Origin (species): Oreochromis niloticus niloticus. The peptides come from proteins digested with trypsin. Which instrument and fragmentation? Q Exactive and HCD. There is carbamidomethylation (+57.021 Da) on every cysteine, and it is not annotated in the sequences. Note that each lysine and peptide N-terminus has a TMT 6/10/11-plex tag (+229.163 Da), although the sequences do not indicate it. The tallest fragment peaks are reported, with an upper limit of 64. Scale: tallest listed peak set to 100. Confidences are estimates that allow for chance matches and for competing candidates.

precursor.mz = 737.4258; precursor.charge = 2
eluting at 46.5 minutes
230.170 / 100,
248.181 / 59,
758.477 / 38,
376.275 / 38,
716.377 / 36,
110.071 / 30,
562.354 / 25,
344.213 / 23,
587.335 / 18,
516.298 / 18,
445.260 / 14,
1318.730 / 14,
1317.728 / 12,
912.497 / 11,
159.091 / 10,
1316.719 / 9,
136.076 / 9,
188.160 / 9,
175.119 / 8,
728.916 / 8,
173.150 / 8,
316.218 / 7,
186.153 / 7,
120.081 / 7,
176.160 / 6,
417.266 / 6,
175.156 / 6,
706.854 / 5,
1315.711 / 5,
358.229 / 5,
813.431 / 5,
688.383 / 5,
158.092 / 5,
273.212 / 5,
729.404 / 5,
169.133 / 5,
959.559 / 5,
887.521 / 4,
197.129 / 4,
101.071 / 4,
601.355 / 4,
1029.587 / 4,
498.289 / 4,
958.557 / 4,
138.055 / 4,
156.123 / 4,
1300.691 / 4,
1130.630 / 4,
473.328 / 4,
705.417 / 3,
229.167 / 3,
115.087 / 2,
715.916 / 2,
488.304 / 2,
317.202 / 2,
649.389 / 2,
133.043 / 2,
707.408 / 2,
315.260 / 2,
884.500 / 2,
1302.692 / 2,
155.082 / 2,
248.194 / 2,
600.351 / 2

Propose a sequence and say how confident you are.
NTAAEPVWK
Posterior probability: 99%

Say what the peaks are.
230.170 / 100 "tag ion",
248.181 / 59 "?",
758.477 / 38 "y4",
376.275 / 38 "y1",
716.377 / 36 "b5",
110.071 / 30 "?",
562.354 / 25 "y2",
344.213 / 23 "b1",
587.335 / 18 "b4",
516.298 / 18 "b3",
445.260 / 14 "b2",
1318.730 / 14 "?",
1317.728 / 12 "?",
912.497 / 11 "b7",
159.091 / 10 "immonium W",
1316.719 / 9 "?",
136.076 / 9 "?",
188.160 / 9 "?",
175.119 / 8 "?",
728.916 / 8 "p-NH3++",
173.150 / 8 "?",
316.218 / 7 "a1",
186.153 / 7 "?",
120.081 / 7 "?",
176.160 / 6 "?",
417.266 / 6 "a2",
175.156 / 6 "?",
706.854 / 5 "?",
1315.711 / 5 "?",
358.229 / 5 "?",
813.431 / 5 "b6",
688.383 / 5 "a5",
158.092 / 5 "?",
273.212 / 5 "?",
729.404 / 5 "?",
169.133 / 5 "int. PV-CO",
959.559 / 5 "y6 M+1",
887.521 / 4 "y5",
197.129 / 4 "int. PV",
101.071 / 4 "?",
601.355 / 4 "?",
1029.587 / 4 "y7",
498.289 / 4 "b3-H2O",
958.557 / 4 "y6",
138.055 / 4 "?",
156.123 / 4 "?",
1300.691 / 4 "?",
1130.630 / 4 "y8",
473.328 / 4 "?",
705.417 / 3 "?",
229.167 / 3 "?",
115.087 / 2 "?",
715.916 / 2 "?",
488.304 / 2 "a3",
317.202 / 2 "?",
649.389 / 2 "?",
133.043 / 2 "?",
707.408 / 2 "?",
315.260 / 2 "?",
884.500 / 2 "a7",
1302.692 / 2 "?",
155.082 / 2 "?",
248.194 / 2 "?",
600.351 / 2 "?"

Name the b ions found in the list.
b1, b2, b3, b4, b5, b6 and b7.

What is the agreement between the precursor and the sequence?
By calculation the m/z is 737.4269, which means an error of -1.5 ppm.

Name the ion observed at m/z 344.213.
The peak at m/z 344.213 is b1: the first residue (N), charge 1+.

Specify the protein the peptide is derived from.
Sec1 family domain-containing protein 1 (SCFD1, I3J0D3), residues 26 to 34.